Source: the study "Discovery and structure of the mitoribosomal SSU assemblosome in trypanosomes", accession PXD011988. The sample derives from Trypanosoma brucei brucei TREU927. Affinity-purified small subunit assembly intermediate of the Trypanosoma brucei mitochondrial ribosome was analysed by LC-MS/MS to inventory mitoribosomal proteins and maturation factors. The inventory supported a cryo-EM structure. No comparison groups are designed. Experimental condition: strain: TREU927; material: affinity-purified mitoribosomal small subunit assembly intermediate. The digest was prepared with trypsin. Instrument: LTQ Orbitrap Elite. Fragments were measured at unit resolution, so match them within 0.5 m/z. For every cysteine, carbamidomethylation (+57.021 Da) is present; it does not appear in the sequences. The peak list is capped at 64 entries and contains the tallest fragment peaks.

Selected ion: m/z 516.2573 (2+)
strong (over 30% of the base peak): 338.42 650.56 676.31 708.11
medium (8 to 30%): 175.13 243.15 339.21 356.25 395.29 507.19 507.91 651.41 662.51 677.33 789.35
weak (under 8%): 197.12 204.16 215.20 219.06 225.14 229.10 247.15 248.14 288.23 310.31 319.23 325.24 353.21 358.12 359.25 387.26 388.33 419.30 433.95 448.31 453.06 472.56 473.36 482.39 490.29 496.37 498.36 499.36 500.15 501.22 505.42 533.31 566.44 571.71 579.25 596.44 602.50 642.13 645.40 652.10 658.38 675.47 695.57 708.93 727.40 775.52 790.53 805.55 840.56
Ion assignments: {"204.16": "y2 +GK", "319.23": "y3 +D", "448.31": "y4 +E", "579.25": "y5 +M", "676.31": "y6 +P", "789.35": "y7 +L", "395.29": "y7²⁺", "243.15": "b2 +EI", "356.25": "b3 +L", "658.38": "y6-H2O", "225.14": "b2-H2O", "215.20": "a2", "338.42": "y6²⁺ or b3-H2O", "507.19": "parent-H2O²⁺", "677.33": "y6+i", "790.53": "y7+i"}
Best hit: EILPMEDGK
ID confidence: confident
PTMs: none; Mass error: -0.4 ppm; Measured neutral mass: 1030.500 Da